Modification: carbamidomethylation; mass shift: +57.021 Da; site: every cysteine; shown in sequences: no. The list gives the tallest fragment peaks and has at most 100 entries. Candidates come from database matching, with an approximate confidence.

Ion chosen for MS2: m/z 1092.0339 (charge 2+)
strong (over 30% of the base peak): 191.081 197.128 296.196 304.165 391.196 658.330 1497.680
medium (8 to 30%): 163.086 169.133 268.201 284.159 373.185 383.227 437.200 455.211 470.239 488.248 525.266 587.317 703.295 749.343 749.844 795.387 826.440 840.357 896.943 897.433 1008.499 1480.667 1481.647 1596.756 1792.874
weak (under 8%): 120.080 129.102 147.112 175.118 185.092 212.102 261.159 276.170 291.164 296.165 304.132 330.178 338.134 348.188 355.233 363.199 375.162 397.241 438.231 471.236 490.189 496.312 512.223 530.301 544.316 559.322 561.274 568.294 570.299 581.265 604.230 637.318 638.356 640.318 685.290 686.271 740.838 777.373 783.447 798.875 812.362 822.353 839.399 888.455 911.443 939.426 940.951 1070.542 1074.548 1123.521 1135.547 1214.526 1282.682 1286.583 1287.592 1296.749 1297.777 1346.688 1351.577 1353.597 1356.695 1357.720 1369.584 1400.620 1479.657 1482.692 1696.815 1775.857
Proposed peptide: (carb)-FLSPVVPNYDNVHPNYHK (confidence 99%)
PTMs: carbamylation on the N-terminus
Monoisotopic mass: 2182.0596 Da
Intensity explained: 72%
Species: Homo sapiens
Ion assignments:
- imm F, 120.080
- y1-H2O, 129.102
- y1, 147.112
- a1, 163.086
- internal PV-CO, 169.133
- internal SP, 185.092
- b1, 191.081
- internal PV, 197.128
- internal PN, 212.102
- a2, 276.170
- internal SPV, 284.159
- internal PVV, 296.196
- b2, 304.165
- a3, 363.199
- b3-H2O, 373.185
- internal PNY, 375.162
- internal SPVV, 383.227
- b3, 391.196
- internal LSPV, 397.241
- b4-H2O, 470.239
- b4, 488.248
- internal PNYD, 490.189
- internal HPNY, 512.223
- a5, 559.322
- y4, 561.274
- b5, 587.317
- internal PNYDN, 604.230
- y5, 658.330
- y12-NH3++, 740.838
- y12++, 749.343
- y12++ isotope, 749.844
- b7, 783.447
- y6, 795.387
- y13++, 798.875
- y14-H2O++, 839.399
- y15++, 896.943
- y8, 1008.499
- y9, 1123.521
- y10, 1286.583
- y11, 1400.620
- y12-H2O, 1479.657
- y12-NH3, 1480.667
- y12, 1497.680
- y13, 1596.756
- y15-NH3, 1775.857
- y15, 1792.874

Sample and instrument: Material from Homo sapiens was analysed. Experimental condition: run type: fraction series; strain: HEK293; material: cells; dose: 1 mg peptide; fraction: 04. The protein sample was treated with trypsin for digestion. Fragmentation used: HCD.